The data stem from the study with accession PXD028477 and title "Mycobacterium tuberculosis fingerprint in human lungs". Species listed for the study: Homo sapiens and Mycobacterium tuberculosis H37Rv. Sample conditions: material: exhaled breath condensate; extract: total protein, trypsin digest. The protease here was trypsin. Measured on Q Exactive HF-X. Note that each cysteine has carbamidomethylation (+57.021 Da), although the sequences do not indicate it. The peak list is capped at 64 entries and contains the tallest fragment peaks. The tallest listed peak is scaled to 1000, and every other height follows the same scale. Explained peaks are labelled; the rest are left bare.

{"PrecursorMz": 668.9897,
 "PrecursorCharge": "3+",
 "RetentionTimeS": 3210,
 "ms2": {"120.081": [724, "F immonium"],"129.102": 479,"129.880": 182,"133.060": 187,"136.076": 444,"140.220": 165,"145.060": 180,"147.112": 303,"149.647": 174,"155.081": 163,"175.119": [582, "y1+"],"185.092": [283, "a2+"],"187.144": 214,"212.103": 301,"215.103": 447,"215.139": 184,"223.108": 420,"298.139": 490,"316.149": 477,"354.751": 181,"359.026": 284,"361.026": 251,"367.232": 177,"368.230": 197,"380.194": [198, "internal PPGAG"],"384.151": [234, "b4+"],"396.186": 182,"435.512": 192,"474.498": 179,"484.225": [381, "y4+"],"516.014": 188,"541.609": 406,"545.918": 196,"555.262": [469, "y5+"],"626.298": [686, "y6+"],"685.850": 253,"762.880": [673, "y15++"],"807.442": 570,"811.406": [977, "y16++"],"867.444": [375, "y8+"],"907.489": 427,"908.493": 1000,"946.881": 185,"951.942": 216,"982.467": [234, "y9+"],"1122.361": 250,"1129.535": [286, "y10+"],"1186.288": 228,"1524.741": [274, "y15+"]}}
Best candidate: DPNGPPGAGIFDQLAAHGDR - almost certain
PTMs: none; Theoretical neutral mass: 2003.9450 Da; Cleavages seen: 9 of 19; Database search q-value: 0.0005; From protein: Probable membrane protein (Rv1508c, P71787); Location: 461-480; Precursor neutral mass: 2003.947 Da